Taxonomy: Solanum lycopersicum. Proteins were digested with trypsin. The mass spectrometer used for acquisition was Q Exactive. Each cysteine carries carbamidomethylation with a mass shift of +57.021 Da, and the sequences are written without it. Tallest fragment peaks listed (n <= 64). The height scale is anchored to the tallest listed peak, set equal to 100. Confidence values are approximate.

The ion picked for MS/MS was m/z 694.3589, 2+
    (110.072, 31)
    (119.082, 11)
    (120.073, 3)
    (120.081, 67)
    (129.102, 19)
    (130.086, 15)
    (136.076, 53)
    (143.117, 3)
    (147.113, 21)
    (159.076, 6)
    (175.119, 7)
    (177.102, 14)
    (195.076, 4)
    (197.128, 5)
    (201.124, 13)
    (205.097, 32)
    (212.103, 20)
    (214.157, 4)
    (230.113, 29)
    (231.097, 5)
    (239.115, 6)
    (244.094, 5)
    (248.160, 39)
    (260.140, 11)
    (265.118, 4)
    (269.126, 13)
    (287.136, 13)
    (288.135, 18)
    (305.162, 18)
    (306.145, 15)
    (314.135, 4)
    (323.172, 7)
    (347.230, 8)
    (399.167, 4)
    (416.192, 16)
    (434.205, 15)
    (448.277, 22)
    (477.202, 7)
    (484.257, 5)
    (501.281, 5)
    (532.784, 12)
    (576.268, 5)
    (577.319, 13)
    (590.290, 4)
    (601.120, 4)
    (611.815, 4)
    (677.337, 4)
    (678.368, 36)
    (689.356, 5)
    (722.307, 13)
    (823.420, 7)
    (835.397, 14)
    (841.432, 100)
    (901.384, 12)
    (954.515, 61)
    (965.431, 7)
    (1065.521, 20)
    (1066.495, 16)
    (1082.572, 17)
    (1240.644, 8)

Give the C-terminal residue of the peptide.
Lysine [K].

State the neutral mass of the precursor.
Taking the proton mass 1.00728 off the m/z and then multiplying by 2 gives 1386.703 Da.

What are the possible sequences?
FGTQIYTETVTK
Reliability: 0.99

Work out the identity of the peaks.
120.081 immonium F, 129.102 y(1)-H2O, 130.086 y(1)-NH3, 136.076 immonium Y, 147.113 y(1), 159.076 internal GT, 177.102 a(2), 201.124 internal TV, 205.097 b(2), 212.103 internal TQ-H2O, 230.113 internal TQ, 231.097 internal TE, 248.160 y(2), 265.118 internal YT, 269.126 internal GTQ-H2O, 287.136 internal GTQ, 288.135 b(3)-H2O, 306.145 b(3), 347.230 y(3), 416.192 b(4)-H2O, 434.205 b(4), 448.277 y(4), 532.784 y(9)-H2O²⁺, 577.319 y(5), 611.815 y(11)-H2O²⁺, 678.368 y(6), 823.420 y(7)-H2O, 841.432 y(7), 954.515 y(8), 1082.572 y(9), 1240.644 y(11)